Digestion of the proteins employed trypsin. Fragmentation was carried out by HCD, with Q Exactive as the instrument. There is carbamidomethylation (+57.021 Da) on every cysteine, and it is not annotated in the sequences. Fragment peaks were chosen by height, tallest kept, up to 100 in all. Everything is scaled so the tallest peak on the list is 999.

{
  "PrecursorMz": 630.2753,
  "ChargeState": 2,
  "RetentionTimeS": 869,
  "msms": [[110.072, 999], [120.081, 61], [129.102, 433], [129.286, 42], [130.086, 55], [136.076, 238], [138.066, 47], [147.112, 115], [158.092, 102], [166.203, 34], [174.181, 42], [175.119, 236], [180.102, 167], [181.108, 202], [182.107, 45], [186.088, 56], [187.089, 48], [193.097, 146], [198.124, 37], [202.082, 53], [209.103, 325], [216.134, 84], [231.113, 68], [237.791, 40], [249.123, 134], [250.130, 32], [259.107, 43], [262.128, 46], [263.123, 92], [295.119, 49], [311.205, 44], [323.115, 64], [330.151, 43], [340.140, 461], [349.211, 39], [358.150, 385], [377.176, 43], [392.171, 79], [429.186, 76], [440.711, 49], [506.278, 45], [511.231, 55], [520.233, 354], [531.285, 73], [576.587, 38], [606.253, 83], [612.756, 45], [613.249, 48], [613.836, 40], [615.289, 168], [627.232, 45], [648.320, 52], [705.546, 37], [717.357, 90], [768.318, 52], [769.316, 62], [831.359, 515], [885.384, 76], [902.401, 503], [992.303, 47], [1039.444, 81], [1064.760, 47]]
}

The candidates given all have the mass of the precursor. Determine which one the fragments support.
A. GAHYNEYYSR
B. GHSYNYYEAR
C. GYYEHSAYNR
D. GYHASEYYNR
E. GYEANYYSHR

D.

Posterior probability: 99%
Assigned peaks:
mz,ion
110.07,H immonium
136.08,Y immonium
158.09,y1-NH3
175.12,y1
181.11,int HA-CO
193.10,a2
209.10,int HA
330.15,a3
340.14,b3-H2O
358.15,b3
429.19,b4
511.23,y8-H2O++
520.23,y8++
615.29,y4
831.36,y6
885.38,y7-NH3
902.40,y7
1039.44,y8